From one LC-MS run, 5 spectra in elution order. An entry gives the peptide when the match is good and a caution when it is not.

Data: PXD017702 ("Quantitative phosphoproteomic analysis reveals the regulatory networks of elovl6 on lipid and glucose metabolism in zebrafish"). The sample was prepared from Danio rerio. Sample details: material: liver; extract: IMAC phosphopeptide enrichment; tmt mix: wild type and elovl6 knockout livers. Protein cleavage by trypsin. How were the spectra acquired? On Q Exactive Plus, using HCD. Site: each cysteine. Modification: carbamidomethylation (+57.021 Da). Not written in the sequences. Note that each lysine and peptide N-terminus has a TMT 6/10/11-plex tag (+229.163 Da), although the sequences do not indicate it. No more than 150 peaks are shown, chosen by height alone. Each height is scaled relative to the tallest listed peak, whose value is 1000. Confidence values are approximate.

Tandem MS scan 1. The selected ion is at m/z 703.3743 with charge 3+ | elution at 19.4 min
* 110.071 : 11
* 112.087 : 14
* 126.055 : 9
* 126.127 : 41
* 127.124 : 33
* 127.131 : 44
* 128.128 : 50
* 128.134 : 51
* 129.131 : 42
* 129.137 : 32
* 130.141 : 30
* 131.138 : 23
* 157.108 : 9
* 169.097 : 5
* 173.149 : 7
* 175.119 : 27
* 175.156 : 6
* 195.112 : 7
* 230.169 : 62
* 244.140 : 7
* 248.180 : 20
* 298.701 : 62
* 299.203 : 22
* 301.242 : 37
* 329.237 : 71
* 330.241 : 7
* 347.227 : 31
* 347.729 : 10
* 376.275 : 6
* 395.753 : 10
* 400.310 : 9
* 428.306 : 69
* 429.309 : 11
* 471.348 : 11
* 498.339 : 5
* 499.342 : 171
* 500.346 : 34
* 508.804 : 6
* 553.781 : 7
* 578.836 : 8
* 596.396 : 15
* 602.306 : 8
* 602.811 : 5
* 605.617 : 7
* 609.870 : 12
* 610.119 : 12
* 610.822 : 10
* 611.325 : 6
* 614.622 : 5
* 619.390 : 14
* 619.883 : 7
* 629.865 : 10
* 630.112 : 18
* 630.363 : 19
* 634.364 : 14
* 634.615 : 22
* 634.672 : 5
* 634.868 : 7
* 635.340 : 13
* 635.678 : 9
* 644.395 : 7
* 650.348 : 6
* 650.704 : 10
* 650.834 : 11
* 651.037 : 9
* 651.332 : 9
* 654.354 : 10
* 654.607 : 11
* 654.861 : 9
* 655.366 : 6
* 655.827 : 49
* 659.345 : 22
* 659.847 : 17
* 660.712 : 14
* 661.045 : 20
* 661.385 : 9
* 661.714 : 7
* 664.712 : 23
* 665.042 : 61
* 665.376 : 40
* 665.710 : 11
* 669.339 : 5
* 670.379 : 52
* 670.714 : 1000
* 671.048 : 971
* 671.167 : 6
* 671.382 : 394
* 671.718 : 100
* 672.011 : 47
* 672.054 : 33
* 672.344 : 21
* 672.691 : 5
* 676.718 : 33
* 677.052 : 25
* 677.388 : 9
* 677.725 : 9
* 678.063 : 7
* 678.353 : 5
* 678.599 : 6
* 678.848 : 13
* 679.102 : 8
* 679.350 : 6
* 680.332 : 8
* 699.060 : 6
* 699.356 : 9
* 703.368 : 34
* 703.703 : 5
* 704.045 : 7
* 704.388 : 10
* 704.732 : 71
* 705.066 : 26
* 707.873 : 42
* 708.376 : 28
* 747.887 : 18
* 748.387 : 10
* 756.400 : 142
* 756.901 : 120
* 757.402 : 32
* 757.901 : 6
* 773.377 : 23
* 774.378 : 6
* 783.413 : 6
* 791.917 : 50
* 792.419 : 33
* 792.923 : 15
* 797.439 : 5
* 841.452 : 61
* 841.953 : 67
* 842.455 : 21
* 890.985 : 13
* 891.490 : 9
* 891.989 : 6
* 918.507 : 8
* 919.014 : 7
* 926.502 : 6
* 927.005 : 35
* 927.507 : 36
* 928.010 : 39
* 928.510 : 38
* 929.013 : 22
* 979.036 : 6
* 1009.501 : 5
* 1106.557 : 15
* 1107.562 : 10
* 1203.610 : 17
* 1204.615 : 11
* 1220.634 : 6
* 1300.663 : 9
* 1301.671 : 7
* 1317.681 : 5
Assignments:
670.714,p-H3PO4^3
671.048,p-H3PO4^3+i
671.382,p-H3PO4^3+2i
499.342,b3
756.400,y14-H3PO4^2
756.901,y14-H3PO4^2+i
671.718,p-H3PO4^3+3i
329.237,b1
428.306,b2
841.953,y16-H3PO4^2+i
230.169,intact tag
841.452,y16-H3PO4^2
128.134,reporter
791.917,y15-H3PO4^2
128.128,reporter
127.131,reporter
129.131,reporter
707.873,y13-H3PO4^2
126.127,reporter
301.242,a1
703.368,p^3
500.346,b3+i
792.419,y15-H3PO4^2+i
127.124,reporter
757.402,y14-H3PO4^2+2i
129.137,reporter
130.141,reporter
708.376,y13-H3PO4^2+i
175.119,y1
131.138,reporter
773.377,y7-H3PO4
659.345,y12-H3PO4^2
842.455,y16-H3PO4^2+2i
659.847,y12-H3PO4^2+i
596.396,b4
792.923,y15-H3PO4^2+2i
112.087,immonium R-NH3
110.071,immonium H
471.348,a3
429.309,b2+i
610.822,y11-H3PO4^2
400.310,a2
157.108,y1-H2O
918.507,b16-H3PO4^2
195.112,int PP
919.014,b16-H3PO4^2+i
330.241,b1+i
244.140,y2-H2O
774.378,y7-H3PO4+i
1220.634,y11-H3PO4
757.901,y14-H3PO4^2+3i
611.325,y11-H3PO4^2+i
169.097,int AP
1317.681,y12-H3PO4
703.703,p^3+i
Rank 1: VVAPPPPPPRPHAS(ph)HSR [more likely than not, 65%]; VVAPPPPPPRPHASHS(ph)R [less likely, 35%]
The fragments leave the site open.
Source protein: RalBP1-associated Eps domain-containing protein 1 isoform X1 (reps1, A0A8M2B7S1); Location: 542-558

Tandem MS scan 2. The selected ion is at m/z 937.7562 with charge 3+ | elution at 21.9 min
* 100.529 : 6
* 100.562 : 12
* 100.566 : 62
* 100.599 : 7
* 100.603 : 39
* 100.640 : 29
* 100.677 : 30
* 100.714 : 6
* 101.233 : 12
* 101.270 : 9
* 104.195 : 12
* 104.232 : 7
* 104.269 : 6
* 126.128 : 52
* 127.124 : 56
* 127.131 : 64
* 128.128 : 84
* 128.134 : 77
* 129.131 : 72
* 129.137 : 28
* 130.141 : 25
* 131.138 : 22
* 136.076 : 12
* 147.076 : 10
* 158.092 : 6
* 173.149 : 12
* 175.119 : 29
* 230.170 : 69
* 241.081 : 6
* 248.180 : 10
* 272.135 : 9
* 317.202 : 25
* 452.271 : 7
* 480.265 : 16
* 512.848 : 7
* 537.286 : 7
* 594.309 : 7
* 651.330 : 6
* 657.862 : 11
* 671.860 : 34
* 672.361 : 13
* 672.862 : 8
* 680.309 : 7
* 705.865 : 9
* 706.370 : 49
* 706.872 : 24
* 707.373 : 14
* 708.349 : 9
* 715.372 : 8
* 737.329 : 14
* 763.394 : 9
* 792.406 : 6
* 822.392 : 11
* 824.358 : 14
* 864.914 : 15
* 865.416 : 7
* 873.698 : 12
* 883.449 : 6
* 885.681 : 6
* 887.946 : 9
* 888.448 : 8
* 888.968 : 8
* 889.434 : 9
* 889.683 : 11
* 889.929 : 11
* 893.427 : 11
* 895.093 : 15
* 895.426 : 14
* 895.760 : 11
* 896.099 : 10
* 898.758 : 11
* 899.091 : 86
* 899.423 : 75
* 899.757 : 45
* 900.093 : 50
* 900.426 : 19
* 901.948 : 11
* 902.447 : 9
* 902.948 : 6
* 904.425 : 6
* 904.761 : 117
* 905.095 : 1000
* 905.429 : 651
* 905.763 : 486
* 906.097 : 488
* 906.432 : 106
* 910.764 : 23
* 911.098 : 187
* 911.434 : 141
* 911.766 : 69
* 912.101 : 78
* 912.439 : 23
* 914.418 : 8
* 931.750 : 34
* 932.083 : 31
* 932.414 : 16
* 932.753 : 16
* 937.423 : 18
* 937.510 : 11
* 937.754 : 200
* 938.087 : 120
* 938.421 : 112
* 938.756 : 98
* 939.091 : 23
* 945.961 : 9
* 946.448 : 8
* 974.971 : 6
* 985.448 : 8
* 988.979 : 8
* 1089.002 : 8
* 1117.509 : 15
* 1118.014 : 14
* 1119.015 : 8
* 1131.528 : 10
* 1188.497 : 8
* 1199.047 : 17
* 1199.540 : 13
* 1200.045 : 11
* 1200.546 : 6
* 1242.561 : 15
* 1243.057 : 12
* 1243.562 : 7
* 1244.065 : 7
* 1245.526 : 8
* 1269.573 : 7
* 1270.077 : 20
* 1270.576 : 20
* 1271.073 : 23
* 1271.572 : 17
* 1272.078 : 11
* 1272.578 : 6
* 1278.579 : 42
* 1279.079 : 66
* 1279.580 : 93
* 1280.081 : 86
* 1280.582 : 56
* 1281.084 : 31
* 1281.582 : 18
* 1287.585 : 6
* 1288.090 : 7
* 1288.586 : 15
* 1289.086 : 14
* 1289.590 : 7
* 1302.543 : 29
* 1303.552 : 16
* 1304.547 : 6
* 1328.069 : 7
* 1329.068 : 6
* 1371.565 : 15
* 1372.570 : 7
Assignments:
905.095,p-H3PO4^3
905.429,p-H3PO4^3+i
906.097,p-H3PO4^3+3i
905.763,p-H3PO4^3+2i
937.754,p^3
938.087,p^3+i
938.421,p^3+2i
938.756,p^3+3i
128.128,reporter
128.134,reporter
129.131,reporter
230.170,intact tag
127.131,reporter
127.124,reporter
126.128,reporter
706.370,b11-H3PO4^2
671.860,b10^2
931.750,p-H2O^3
932.083,p-H2O^3+i
1302.543,y15
175.119,y1
129.137,reporter
317.202,b1
130.141,reporter
706.872,b11-H3PO4^2+i
1271.073,b25-H3PO4^2+2i
131.138,reporter
1270.077,b25-H3PO4^2
1270.576,b25-H3PO4^2+i
1199.047,y25-H3PO4^2
1271.572,b25-H3PO4^2+3i
932.753,p-H2O^3+3i
932.414,p-H2O^3+2i
480.265,b2
1303.552,y15+i
864.914,y17-H3PO4^2
1371.565,y16-H3PO4
1117.509,y24-H3PO4^2
707.373,b11-H3PO4^2+2i
1118.014,y24-H3PO4^2+i
737.329,y8
824.358,y9
672.361,b10^2+i
1199.540,y25-H3PO4^2+i
136.076,immonium Y
1200.045,y25-H3PO4^2+2i
822.392,b8
901.948,b16-H3PO4^2
1131.528,b23-H3PO4^2
272.135,y2-NH3
708.349,b6
902.447,b16-H3PO4^2+i
763.394,b13-H3PO4^2
672.862,b10^2+2i
1089.002,y23-H3PO4^2
946.448,y18-H3PO4^2
985.448,b9
988.979,b18-H3PO4^2
1245.526,y14
1188.497,y13
537.286,b3
865.416,y17-H3PO4^2+i
452.271,a2
1372.570,y16-H3PO4+i
594.309,b4
680.309,y7
1200.546,y25-H3PO4^2+3i
1304.547,y15+2i
158.092,y1-NH3
902.948,b16-H3PO4^2+2i
651.330,b5
Rank 1: SYGGGGGGYKS(ph)GGGGYSSGGGGGYNR [highly likely, 90%]
Calculated mass: 2810.2451 Da; Error: +0.6 ppm; Share of listed intensity explained: 68%; Source protein: Cold-inducible RNA-binding protein A (cirbpa, Q566W6); Location: 136-161

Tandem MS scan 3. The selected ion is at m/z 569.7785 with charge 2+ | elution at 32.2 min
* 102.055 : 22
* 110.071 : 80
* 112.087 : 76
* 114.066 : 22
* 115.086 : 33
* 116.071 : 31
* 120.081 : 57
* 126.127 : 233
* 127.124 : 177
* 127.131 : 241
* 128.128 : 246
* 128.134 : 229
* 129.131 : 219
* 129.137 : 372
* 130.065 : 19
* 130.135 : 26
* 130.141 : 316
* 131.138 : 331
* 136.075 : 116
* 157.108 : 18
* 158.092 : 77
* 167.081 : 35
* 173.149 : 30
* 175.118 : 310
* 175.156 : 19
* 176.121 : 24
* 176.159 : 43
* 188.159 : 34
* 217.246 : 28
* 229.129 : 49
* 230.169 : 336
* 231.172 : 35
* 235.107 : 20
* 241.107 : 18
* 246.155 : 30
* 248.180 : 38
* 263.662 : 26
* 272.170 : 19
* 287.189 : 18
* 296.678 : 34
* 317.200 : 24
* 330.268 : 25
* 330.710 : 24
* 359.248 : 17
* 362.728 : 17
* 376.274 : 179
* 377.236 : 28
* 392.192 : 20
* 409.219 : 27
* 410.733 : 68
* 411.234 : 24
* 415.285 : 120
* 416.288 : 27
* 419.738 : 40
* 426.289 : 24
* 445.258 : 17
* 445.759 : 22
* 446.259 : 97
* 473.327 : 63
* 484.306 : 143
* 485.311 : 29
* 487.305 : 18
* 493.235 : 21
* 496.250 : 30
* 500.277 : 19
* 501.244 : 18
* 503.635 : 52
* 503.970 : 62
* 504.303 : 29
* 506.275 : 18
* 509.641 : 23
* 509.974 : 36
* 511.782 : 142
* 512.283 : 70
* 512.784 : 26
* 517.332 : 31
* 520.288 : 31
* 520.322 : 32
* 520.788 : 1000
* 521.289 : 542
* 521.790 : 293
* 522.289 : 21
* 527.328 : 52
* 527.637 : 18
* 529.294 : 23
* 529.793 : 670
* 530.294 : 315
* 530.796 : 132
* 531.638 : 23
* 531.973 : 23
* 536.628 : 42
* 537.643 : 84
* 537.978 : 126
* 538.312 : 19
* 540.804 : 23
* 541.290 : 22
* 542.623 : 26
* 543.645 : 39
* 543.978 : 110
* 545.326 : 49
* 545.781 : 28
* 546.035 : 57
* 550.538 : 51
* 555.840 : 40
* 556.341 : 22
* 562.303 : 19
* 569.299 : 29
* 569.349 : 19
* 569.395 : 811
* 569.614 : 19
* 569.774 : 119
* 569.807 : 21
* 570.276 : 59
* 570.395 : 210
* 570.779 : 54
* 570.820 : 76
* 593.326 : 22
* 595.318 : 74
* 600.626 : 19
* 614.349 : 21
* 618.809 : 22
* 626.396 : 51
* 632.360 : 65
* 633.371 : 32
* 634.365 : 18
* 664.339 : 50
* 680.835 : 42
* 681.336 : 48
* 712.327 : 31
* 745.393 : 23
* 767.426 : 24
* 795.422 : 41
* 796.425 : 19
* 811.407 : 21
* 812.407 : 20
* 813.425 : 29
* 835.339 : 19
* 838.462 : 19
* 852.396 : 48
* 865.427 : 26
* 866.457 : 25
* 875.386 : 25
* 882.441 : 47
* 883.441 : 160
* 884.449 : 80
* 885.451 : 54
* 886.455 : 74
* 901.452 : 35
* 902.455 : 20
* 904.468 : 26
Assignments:
520.788,p-H3PO4^2
521.289,p-H3PO4^2+i
129.137,reporter
230.169,intact tag
131.138,reporter
130.141,reporter
175.118,y1
521.790,p-H3PO4^2+2i
128.128,reporter
127.131,reporter
126.127,reporter
128.134,reporter
129.131,reporter
127.124,reporter
569.774,p^2
136.075,immonium Y
446.259,b2-H3PO4
158.092,y1-NH3
112.087,immonium R-NH3
595.318,y5
632.360,b4-H3PO4
570.276,p^2+i
120.081,immonium F
570.779,p^2+2i
664.339,y6-H3PO4
229.129,y2-NH3
545.326,b3-H3PO4
795.422,b5-H3PO4
231.172,intact tag+i
712.327,b4-H2O
246.155,y2
496.250,y4
377.236,b1
409.219,y3
130.135,reporter
866.457,b6-H3PO4
875.386,b5-H2O
176.121,y1+i
522.289,p-H3PO4^2+3i
392.192,y3-NH3
796.425,b5-H3PO4+i
157.108,y1-H2O
Rank 1: FS(ph)VSYAR [almost certain, 99%]
Calculated mass: 1137.5423 Da; Error: +0.2 ppm; Share of listed intensity explained: 50%; Source protein: Inositol hexakisphosphate and diphosphoinositol-pentakisphosphate kinase 1 isoform X1 (ppip5k1b, A0AC58IY18); Location: 1065-1071

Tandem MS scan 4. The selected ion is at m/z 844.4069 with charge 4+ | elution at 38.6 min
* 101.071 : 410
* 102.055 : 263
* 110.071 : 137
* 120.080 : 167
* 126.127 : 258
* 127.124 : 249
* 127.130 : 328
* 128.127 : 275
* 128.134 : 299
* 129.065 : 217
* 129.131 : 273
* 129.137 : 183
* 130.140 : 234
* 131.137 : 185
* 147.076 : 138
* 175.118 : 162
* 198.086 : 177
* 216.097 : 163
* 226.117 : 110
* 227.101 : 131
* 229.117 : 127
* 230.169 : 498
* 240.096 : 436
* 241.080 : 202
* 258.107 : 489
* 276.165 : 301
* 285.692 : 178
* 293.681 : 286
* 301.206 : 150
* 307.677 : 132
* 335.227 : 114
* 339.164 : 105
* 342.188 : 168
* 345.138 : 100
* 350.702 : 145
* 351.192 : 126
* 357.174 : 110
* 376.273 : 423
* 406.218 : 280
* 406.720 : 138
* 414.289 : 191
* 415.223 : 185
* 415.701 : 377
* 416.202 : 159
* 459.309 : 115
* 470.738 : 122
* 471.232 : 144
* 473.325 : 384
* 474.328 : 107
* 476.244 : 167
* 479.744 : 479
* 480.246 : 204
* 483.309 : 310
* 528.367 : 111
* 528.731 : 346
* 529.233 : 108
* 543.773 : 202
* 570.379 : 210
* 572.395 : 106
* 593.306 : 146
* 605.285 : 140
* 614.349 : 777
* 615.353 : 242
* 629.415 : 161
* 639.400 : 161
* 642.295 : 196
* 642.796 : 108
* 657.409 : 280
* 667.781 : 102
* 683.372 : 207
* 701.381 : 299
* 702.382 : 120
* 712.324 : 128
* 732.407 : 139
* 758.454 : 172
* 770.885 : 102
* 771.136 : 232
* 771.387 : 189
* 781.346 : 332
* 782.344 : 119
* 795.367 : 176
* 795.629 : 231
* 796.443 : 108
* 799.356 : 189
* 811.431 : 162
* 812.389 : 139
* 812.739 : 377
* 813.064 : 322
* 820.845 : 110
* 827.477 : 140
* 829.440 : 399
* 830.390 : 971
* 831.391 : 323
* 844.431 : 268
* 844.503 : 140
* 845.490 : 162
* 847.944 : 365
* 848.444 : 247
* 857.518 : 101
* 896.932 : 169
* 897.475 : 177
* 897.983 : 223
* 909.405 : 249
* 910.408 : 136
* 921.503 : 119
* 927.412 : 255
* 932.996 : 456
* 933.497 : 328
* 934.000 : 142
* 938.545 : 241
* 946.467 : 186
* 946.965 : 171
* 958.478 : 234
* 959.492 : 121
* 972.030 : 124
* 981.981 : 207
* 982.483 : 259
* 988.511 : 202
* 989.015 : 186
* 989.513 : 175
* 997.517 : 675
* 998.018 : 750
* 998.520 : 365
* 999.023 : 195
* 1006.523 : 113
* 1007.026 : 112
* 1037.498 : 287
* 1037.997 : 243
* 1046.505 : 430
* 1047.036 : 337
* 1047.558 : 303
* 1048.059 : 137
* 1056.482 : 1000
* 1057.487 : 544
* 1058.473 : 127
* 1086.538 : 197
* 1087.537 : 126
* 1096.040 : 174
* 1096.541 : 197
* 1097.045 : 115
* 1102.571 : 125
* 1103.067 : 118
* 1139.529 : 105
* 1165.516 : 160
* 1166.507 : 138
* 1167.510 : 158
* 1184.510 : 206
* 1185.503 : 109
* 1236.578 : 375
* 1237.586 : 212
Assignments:
1056.482,y9
830.390,y7
614.349,b4-H3PO4
998.018,y16-H3PO4^2+i
997.517,y16-H3PO4^2
1057.487,y9+i
230.169,intact tag
258.107,int QE
932.996,y15-H3PO4^2
240.096,int QE-H2O
1046.505,y16^2
101.071,immonium Q
829.440,b6-H3PO4
415.701,y7^2
1236.578,y11-H3PO4
998.520,y16-H3PO4^2+2i
847.944,y13-H3PO4^2
781.346,b5-H2O
127.130,reporter
933.497,y15-H3PO4^2+i
831.391,y7+i
483.309,b3-H3PO4
276.165,y2
128.134,reporter
701.381,b5-H3PO4
1037.498,y16-H2O^2
657.409,int EAVK
128.127,reporter
129.131,reporter
102.055,immonium E
982.483,y15^2+i
126.127,reporter
927.412,b6
909.405,b6-H2O
127.124,reporter
848.444,y13-H3PO4^2+i
1037.997,y16-H2O^2+i
615.353,b4-H3PO4+i
958.478,b7-H3PO4
130.140,reporter
897.983,y14-H3PO4^2+i
1237.586,y11-H3PO4+i
981.981,y15^2
1184.510,b8
1086.538,b8-H3PO4
1096.541,y17^2+i
999.023,y16-H3PO4^2+3i
414.289,b2
799.356,b5
946.467,y14^2
131.137,reporter
129.137,reporter
897.475,y14-H3PO4^2
198.086,int SQ-H2O
1096.040,y17^2
946.965,y14^2+i
896.932,y13^2
476.244,y4
216.097,int SQ
175.118,y1
629.415,int AVKT
416.202,y7^2+i
301.206,b1
934.000,y15-H3PO4^2+2i
605.285,y5
812.389,y7-H2O
910.408,b6-H2O+i
227.101,int PE
712.324,b4
229.117,int VE
1087.537,b8-H3PO4+i
972.030,b14-H3PO4^2
702.382,b5-H3PO4+i
921.503,b13-H3PO4^2
782.344,b5-H2O+i
1097.045,y17^2+2i
459.309,int KT
528.367,int AVK
226.117,int PQ
357.174,int EQV
1139.529,y10-H3PO4
339.164,int EQV-H2O
667.781,y11^2
345.138,int SQE
Rank 1: ALS(ph)MSQEQVEAVKTPT(ph)PEPQEAETR [almost certain, 99%]
Calculated mass: 3373.5920 Da; Error: +1.9 ppm; Share of listed intensity explained: 65%; Source protein: Nuclear receptor-binding protein 2 (nrbp2b, A0A8M9PXK2); Location: 403-427

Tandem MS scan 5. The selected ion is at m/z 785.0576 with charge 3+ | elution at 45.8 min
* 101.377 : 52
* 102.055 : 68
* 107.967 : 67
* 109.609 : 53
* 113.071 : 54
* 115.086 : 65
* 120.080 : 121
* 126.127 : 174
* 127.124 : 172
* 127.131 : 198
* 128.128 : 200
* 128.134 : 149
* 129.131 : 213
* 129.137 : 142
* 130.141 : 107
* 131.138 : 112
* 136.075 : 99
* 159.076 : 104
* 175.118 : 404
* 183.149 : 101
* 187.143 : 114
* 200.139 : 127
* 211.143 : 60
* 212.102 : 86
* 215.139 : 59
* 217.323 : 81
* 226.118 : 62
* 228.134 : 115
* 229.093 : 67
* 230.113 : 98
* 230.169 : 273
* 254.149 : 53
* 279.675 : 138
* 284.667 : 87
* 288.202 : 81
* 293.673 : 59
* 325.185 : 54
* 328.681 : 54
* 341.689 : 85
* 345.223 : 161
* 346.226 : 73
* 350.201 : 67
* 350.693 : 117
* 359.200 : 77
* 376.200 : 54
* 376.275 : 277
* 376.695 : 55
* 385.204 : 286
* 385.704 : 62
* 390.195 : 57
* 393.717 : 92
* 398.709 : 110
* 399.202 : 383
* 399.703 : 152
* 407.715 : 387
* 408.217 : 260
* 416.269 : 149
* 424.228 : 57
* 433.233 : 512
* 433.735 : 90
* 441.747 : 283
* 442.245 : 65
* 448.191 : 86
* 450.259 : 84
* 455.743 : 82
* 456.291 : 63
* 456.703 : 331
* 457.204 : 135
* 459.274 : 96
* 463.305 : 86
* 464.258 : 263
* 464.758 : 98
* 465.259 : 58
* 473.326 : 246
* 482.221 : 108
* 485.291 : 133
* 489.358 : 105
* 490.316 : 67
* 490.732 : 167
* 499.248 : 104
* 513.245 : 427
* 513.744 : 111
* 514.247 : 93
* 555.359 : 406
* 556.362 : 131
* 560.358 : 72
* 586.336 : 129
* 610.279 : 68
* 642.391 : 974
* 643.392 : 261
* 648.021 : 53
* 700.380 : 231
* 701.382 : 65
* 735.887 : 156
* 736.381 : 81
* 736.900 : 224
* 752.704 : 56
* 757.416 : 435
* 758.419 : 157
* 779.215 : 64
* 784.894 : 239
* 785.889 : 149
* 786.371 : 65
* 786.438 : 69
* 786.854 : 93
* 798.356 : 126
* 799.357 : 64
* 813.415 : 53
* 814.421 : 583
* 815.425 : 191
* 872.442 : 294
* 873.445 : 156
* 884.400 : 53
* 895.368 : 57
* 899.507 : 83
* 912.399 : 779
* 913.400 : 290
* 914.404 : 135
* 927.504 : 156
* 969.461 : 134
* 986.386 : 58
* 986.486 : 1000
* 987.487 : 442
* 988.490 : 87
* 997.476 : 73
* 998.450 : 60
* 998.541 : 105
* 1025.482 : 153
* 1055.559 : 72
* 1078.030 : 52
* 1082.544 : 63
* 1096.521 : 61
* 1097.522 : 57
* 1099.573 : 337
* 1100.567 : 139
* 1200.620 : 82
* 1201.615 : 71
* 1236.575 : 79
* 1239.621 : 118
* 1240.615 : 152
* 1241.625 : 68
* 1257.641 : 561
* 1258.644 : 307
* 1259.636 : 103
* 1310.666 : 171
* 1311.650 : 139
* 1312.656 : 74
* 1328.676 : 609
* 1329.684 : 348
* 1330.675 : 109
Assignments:
986.486,y9
642.391,y6
912.399,b6
1328.676,y13
814.421,b6-H3PO4
1257.641,y12
987.487,y9+i
757.416,y7
555.359,y5
175.118,y1
1329.684,y13+i
1099.573,y10
1258.644,y12+i
872.442,y8
913.400,b6+i
230.169,intact tag
643.392,y6+i
700.380,b5-H3PO4
129.131,reporter
128.128,reporter
127.131,reporter
815.425,b6-H3PO4+i
126.127,reporter
127.124,reporter
1310.666,y13-H2O
345.223,y3
758.419,y7+i
873.445,y8+i
927.504,b7-H3PO4
1025.482,b7
1240.615,y12-NH3
416.269,b2
128.134,reporter
129.137,reporter
1100.567,y10+i
1311.650,y13-NH3
914.404,b6+2i
485.291,b3-H3PO4
556.362,y5+i
586.336,b4-H3PO4
200.139,int NI-CO
798.356,b5
1239.621,y12-H2O
228.134,int NI
187.143,int TL-CO
131.138,reporter
130.141,reporter
998.541,b8-H3PO4
159.076,int GT
1259.636,y12+2i
183.149,int PL-CO
230.113,int AGT
988.490,y9+2i
212.102,int AGT-H2O
1200.620,y11
288.202,y2
1236.575,b10-H2O
1312.656,y13-NH3+i
346.226,y3+i
1055.559,b9-H3PO4
1201.615,y11+i
1241.625,y12-NH3+i
229.093,int NN
701.382,b5-H3PO4+i
799.357,b5+i
1082.544,y10-NH3
1096.521,b8
211.143,int PL
215.139,int TL
895.368,b6-NH3
1097.522,b8+i
884.400,a6
Rank 1: SVS(ph)TNNIAGTLNDDSPLGLR [more likely than not, 70%]; S(ph)VSTNNIAGTLNDDSPLGLR [less likely, 20%]
The fragments leave the site open.
Source protein: Rho guanine nucleotide exchange factor 2 (arhgef2a, A0AB13A992); Location: 369-388